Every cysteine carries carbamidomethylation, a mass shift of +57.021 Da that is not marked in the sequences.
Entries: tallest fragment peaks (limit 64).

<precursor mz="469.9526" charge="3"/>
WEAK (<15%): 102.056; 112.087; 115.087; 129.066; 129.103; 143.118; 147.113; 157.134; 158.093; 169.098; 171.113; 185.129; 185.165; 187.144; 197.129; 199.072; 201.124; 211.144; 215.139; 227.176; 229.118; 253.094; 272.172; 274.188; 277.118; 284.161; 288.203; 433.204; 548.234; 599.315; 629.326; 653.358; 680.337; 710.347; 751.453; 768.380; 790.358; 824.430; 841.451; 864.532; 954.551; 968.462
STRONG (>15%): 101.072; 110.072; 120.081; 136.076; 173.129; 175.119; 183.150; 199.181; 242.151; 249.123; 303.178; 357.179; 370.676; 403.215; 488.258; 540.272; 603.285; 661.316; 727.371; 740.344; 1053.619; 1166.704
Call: AGLIVIAVRPDQR 99%
Chemical formula: C62H110N20O17 | Matched intensity: 19% | Backbone bonds with an ion: 6 of 12 | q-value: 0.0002 | Protein match: Pyrroline-5-carboxylate reductase (proC2, A0ABY3Z1G9) | Protein's organism: Streptomyces rimosus | Order not fixed by the main ion series: A1-G2, I6-D11
Explained peaks:
175.119 y(1)+
303.178 y(2)+
954.551 y(8)+
1053.619 y(9)+
1166.704 y(10)+
129.066 b(2)+
242.151 b(3)+
158.093 y(1)-NH3+
101.072 a(2)+
112.087 imm(R-NH3)

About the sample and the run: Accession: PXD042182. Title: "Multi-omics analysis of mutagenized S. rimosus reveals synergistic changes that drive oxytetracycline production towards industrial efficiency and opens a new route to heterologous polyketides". Taxon: Streptomyces rimosus subsp. rimosus. Sample details: material: cells. Proteins were proteolysed with trypsin. Instrument of acquisition: Q Exactive HF. Processing: isotope clusters collapsed and converted to charge 1; other peaks left as measured.